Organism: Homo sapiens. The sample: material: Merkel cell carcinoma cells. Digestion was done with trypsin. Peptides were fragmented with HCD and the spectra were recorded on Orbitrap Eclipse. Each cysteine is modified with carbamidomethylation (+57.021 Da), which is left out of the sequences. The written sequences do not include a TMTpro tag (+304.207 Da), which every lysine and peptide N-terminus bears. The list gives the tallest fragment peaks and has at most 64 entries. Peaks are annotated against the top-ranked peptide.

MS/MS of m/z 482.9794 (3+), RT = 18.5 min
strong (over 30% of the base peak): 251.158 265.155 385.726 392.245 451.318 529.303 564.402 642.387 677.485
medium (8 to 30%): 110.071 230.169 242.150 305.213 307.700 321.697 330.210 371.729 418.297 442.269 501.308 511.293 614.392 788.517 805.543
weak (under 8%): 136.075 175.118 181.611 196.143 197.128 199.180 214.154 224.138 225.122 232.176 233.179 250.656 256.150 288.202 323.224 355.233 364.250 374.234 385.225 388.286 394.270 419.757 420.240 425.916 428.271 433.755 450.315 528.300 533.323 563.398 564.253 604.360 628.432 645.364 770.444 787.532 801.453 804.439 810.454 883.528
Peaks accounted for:
110.071 imm(H)
214.154 int(LQ-CO)
242.150 int(LQ)
256.150 b2-H2O^2
265.155 b2^2
305.213 cleaved tag
321.697 b3^2
355.233 int(LQL)
364.250 a1
385.726 b4^2
392.245 b1
433.755 b5-NH3^2
442.269 b5^2
451.318 y1
501.308 a2
511.293 b2-H2O
529.303 b2
564.402 y2
614.392 a3
642.387 b3
677.485 y3
770.444 b4
787.532 y4-H2O
788.517 y4-NH3
805.543 y4
883.528 b5
Sequences that fit:
- SHLQLIK (confidence 99%)
Modifications: only the fixed ones; Chemical formula: C54[13C]14H117N13[15N]4O16; Calculated monoisotopic mass: 1445.9215 Da; Share of listed intensity explained: 72%; Cleavages seen: 6 of 6; Protein: Dedicator of cytokinesis protein 10 (DOCK10, Q96BY6); Protein positions: 1606-1612; Organism: Homo sapiens; Residues the ladder does not order: none